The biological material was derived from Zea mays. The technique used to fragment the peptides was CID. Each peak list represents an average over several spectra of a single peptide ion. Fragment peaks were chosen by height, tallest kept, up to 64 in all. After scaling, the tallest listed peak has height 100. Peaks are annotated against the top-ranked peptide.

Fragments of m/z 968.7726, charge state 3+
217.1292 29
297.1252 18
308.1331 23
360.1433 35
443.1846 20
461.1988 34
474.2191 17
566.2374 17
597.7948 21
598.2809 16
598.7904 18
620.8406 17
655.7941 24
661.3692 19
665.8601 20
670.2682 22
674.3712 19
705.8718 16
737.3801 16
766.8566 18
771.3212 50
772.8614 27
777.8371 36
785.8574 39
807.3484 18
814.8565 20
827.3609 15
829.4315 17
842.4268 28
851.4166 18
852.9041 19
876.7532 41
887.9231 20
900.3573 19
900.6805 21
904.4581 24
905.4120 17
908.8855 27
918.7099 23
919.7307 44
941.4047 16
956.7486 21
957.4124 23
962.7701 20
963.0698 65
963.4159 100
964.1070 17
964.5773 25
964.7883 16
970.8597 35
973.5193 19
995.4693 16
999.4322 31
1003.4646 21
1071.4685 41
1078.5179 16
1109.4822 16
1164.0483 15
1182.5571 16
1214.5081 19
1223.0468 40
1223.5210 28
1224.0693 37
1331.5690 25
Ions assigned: a2 at 217.1292, b3 at 360.1433, b4-H2O at 443.1846, b4 at 461.1988, b11++ at 597.7948, y5 at 670.2682, y6 at 771.3212, b14++ at 785.8574, b15-H2O++ at 827.3609, y7 at 900.3573, b16-H2O++ at 908.8855, y24+++ at 919.7307, precursor-H2O+++ at 962.7701, precursor-NH3+++ at 963.0698, precursor-NH3+++ iso1 at 963.4159, y8 at 999.4322, b20-NH3++ at 1109.4822, b21-H2O++ at 1182.5571
Possible identities:
  FPDTPDIGTLHDNFTYAVETFTDC[+57.0215]K	90%
Modified residues: carbamidomethylation on C24
Elemental formula: C130H186N30O44S
Explained intensity: 37%
Backbone bonds with an ion: 9 of 24